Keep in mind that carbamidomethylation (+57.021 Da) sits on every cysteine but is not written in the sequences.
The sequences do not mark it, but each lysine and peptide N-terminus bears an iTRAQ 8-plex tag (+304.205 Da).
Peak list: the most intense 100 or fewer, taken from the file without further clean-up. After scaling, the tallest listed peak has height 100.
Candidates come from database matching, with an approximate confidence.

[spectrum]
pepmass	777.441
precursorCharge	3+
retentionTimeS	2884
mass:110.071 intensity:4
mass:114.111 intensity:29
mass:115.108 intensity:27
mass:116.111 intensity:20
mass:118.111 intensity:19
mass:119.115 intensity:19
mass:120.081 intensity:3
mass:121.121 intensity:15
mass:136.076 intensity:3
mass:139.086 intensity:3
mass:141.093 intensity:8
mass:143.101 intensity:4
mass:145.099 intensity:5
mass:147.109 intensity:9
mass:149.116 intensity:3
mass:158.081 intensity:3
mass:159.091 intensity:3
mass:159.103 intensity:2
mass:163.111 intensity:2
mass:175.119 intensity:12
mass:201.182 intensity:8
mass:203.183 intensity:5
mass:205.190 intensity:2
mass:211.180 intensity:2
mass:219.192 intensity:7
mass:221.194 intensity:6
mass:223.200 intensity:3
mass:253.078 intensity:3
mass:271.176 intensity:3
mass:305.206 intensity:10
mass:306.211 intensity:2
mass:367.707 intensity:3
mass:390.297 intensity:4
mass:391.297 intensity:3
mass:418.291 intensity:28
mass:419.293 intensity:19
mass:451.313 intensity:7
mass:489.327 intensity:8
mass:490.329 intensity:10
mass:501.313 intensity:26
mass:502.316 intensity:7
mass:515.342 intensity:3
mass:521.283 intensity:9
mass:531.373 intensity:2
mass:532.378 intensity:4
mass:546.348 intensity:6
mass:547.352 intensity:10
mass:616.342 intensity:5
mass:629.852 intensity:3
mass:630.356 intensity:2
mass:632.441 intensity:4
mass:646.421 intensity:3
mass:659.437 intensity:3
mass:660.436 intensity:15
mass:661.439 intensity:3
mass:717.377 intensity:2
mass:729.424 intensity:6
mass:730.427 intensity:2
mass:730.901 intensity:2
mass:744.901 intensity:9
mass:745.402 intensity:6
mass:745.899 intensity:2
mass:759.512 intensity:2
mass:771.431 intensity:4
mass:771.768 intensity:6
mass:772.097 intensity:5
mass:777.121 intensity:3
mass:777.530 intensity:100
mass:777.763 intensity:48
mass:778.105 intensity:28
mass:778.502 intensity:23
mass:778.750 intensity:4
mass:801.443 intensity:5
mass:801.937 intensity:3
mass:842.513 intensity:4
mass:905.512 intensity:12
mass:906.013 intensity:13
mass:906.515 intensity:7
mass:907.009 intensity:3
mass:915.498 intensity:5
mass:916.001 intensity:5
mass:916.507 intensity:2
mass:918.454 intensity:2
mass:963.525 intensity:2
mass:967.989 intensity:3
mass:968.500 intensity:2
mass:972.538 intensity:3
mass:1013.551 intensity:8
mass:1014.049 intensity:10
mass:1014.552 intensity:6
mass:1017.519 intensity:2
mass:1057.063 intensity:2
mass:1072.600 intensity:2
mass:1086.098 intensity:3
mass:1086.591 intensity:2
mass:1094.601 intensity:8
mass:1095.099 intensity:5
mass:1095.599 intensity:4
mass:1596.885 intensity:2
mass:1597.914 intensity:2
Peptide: TDGRPLSLNTEILN[Deamidated]GGVLR (0.99)
Share of listed intensity explained: 40% | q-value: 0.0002 | Protein match: Putative basement membrane-specific heparan sulfate proteoglycan core protein isoform X11 (C7M84_005268, A0A3R7SUV3) | Residues: 1034-1052 | Observed mass: 2329.301 Da | Residues the ladder does not order: T1-D2, G3-R4, P5-N9, T10-E11, V17-L18
Fragment annotation: reporter = 114.11, reporter = 115.11, reporter = 116.11, reporter = 118.11, reporter = 119.12, reporter = 121.12, y1 = 175.12, y2-NH3 = 271.18, b4++ = 367.71, y5 = 501.31, y5 isotope = 502.32, b2 = 521.28, y6 = 616.34, b9++ = 629.85, b9++ isotope = 630.36, b4-NH3 = 717.38, y7 = 729.42, y7 isotope = 730.43, b11++ = 744.90, b11++ isotope = 745.40, b11++ 2nd isotope = 745.90, precursor-H2O+++ = 771.43, precursor-H2O+++ isotope = 771.77, precursor-H2O+++ 2nd isotope = 772.10, b12++ = 801.44, b12++ isotope = 801.94, y8 = 842.51, y17++ = 905.51, y17++ isotope = 906.01, y17++ 2nd isotope = 906.52, y17++ 3rd isotope = 907.01, b14++ = 915.50, b14++ isotope = 916.00, b14++ 2nd isotope = 916.51, b16-H2O++ = 963.53, b16++ = 972.54, b7-H2O = 1013.55, b7-H2O isotope = 1014.55, y10 = 1072.60, y15 = 1596.89

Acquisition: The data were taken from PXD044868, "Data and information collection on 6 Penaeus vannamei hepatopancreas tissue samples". Organism of origin: Penaeus vannamei. Sample details: material: hepatopancreas; treatment: white spot syndrome virus infection; time: 12 h post infection. Peptides were produced with trypsin as the protease. The instrument used was Q Exactive HF.